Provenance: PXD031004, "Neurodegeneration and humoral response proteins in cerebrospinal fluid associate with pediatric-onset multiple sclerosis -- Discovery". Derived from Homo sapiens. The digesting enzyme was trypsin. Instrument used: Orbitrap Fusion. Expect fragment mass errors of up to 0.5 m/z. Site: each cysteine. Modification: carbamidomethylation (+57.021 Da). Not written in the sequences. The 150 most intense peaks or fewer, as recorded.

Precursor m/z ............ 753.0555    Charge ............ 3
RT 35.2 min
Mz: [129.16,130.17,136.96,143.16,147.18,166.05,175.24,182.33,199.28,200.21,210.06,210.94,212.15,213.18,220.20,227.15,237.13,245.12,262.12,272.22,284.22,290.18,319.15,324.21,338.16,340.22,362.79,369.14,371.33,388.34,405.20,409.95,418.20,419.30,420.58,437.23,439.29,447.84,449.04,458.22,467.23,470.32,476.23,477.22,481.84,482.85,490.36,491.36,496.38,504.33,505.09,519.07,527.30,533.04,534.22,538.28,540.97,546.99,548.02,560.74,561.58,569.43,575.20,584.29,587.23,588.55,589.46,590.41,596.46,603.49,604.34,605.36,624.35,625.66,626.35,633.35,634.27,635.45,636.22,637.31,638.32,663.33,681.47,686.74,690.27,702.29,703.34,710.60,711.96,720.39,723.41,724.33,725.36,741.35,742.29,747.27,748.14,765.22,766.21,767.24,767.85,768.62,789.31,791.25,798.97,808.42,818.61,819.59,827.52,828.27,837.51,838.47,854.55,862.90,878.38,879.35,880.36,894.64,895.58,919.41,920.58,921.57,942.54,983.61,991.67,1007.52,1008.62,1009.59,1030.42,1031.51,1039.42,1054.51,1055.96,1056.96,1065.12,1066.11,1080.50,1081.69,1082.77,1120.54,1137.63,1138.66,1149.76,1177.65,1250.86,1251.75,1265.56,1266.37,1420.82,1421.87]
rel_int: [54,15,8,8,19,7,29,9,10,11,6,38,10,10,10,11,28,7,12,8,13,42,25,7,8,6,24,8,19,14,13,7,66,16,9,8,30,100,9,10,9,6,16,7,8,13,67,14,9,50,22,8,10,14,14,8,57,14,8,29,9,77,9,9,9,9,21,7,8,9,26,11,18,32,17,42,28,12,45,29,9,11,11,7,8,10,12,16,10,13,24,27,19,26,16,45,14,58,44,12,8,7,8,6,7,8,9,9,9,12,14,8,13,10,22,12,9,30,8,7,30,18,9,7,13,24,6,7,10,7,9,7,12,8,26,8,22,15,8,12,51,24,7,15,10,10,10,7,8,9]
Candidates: {"KAEEEHLGILGPQ(deam)LHADVGDK": "95%"}
Modifications: deamidation on Q13
Precursor mass error: +2.7 ppm
Matched intensity: 42%
Cleavages seen: 19 of 20
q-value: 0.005
Protein match: Ceruloplasmin (CP, P00450)
Residues: 799-819
Taxon: Homo sapiens
Residues whose order the peaks leave open: none
Explained peaks: 129.16 = y1-H2O | 147.18 = y1 | 200.21 = b2 | 245.12 = y2-NH3 | 262.12 = y2 | 319.15 = y3 | 418.20 = y4 | 419.30 = y4 isotope | 447.84 = b8++ | 458.22 = b4 | 504.33 = b9++ | 540.97 = y10++ | 569.43 = y11++ | 587.23 = b5 | 589.46 = b11++ | 604.34 = y6 | 605.36 = y6 isotope | 625.66 = y12++ | 723.41 = y7-H2O | 724.33 = b6 | 741.35 = y7 | 742.29 = y7 isotope | 747.27 = p-H2O+++ | 837.51 = b7 | 838.47 = b7 isotope | 854.55 = y8 | 862.90 = b16++ | 894.64 = b8 | 895.58 = b8 isotope | 920.58 = b17++ | 983.61 = y9 | 1007.52 = b9 | 1008.62 = b9 isotope | 1055.96 = b20++ or y20-H2O++ | 1065.12 = y20++ | 1080.50 = y10 | 1081.69 = y10 isotope | 1120.54 = b10 | 1137.63 = y11 | 1138.66 = y11 isotope | 1177.65 = b11 | 1420.82 = y14 | 1421.87 = y14 isotope